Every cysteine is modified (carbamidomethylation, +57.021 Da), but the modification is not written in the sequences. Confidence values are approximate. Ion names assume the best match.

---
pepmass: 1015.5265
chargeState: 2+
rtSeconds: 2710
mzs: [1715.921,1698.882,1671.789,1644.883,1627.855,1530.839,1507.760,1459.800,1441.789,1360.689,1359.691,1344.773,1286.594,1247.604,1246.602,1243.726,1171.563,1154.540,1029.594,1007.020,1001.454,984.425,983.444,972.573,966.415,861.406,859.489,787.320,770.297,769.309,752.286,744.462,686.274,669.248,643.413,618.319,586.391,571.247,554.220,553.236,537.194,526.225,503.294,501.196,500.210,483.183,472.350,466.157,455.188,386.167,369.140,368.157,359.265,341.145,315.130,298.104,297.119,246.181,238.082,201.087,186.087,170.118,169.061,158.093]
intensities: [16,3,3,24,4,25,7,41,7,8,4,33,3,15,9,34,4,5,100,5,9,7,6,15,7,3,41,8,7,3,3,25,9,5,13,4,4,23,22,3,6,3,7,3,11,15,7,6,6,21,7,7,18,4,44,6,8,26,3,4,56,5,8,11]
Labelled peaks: y2 +VK 246.181 | y3 +I 359.265 | y4 +L 472.350 | y5 +N 586.391 | y6 +G 643.413 | y7 +T 744.462 | y8 +D 859.489 | y9 +L 972.573 | y10 +G 1029.594 | y11 +K(hib) 1243.726 | y12 +T 1344.773 | y13 +D 1459.800 | y14 +A 1530.839 | y15 +N 1644.883 | y16 +A 1715.921 | b2 +NA 186.087 | b3 +E 315.130 | b4 +A 386.167 | b5 +N 500.210 | b6 +A 571.247 | b7 +D 686.274 | b8 +T 787.320 | b9 +K(hib) 1001.454 | b11 +GL 1171.563 | b12 +D 1286.594 | b16 1671.789 | y13-18 1441.789 | y15-17 1627.855 | y16-17 1698.882 | b2-17 169.061 | b3-18 297.119 | b3-17 298.104 | b4-18 368.157 | b4-17 369.140 | b5-17 483.183 | b6-18 553.236 | b6-17 554.220 | b7-17 669.248 | b8-18 769.309 | b8-17 770.297 | b9-18 983.444 | b9-17 984.425 | b11-17 1154.540 | a2 158.093 | precursor-17^2 1007.020 | int. AE 201.087
Top hit: NAEANADTK(hib)GLDTGNLIVK
Conf.: 90%
PTMs: hydroxyisobutyrylation on K9
Elemental formula: C85H144N24O33
Monoisotopic mass: 2029.0328 Da
Measured neutral mass: 2029.038 Da
Order not shown by the fragments: N1-A2, V18-K19

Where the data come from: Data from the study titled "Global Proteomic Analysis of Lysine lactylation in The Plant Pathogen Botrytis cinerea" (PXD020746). Conditions of this sample: organism: Botrytis cinerea; strain: B05.10; material: mycelium; genotype: wild type; medium: YEPD; extract: anti-lactyllysine enriched tryptic peptides. The protease used was trypsin. Run on Q Exactive HF, fragmented with HCD.